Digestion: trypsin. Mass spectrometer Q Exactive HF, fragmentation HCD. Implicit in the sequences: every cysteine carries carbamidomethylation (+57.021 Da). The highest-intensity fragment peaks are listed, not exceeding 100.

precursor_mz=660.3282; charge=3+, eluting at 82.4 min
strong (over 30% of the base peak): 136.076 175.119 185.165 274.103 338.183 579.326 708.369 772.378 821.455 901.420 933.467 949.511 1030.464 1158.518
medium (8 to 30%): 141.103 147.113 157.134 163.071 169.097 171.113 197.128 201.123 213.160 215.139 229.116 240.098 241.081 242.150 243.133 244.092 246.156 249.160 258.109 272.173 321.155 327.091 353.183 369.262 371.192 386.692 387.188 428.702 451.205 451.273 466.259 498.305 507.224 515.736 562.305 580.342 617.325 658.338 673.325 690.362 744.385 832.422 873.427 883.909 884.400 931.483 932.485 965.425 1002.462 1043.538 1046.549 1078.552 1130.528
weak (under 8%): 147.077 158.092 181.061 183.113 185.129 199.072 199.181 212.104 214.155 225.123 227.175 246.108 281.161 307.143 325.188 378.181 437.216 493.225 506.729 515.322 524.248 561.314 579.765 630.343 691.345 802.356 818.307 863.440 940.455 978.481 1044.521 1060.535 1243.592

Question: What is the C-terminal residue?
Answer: Residue: arginine (R).

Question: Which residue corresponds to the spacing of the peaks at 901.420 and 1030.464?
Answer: The interval measures 129.044 and matches glutamate (E), residue mass 129.043.

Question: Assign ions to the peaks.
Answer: 136.08 [immonium Y] | 158.09 [y1-17] | 175.12 [y1] | 185.17 [a2] | 213.16 [b2] | 214.16 [internal QL-28] | 215.14 [internal LE-28] | 225.12 [internal LE-18] | 240.10 [internal EQ-18] | 242.15 [internal QL] | 243.13 [internal LE] | 244.09 [internal NE] | 258.11 [internal EQ] | 321.16 [y2-17] | 338.18 [y2] | 353.18 [internal EQL-18] | 369.26 [b3] | 371.19 [internal EQL] | 378.18 [b6-17^2] | 386.69 [b6^2] | 466.26 [y7-18^2] | 498.31 [b4] | 506.73 [b8-18^2] | 507.22 [b8-17^2] | 515.74 [b8^2] | 561.31 [y4-18] | 562.31 [y4-17] | 579.33 [y4] | 579.77 [b9^2] | 630.34 [a5] | 658.34 [b5] | 690.36 [y5-18] | 691.35 [y5-17] | 708.37 [y5] | 744.39 [a6] | 772.38 [b6] | 821.46 [y6] | 873.43 [a7] | 883.91 [y13^2] | 884.40 [b7-17] | 901.42 [b7] | 932.49 [y7-17] | 940.46 [y14^2] | 949.51 [y7] | 1002.46 [a8] | 1030.46 [b8] | 1060.54 [y8-18] | 1078.55 [y8] | 1130.53 [a9] | 1158.52 [b9]

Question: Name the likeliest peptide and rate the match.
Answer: VLRECNEEQLEQIYR 99%

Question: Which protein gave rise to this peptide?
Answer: Vitellogenin-6 (vit-6, P18948, Caenorhabditis elegans), residues 380 to 394.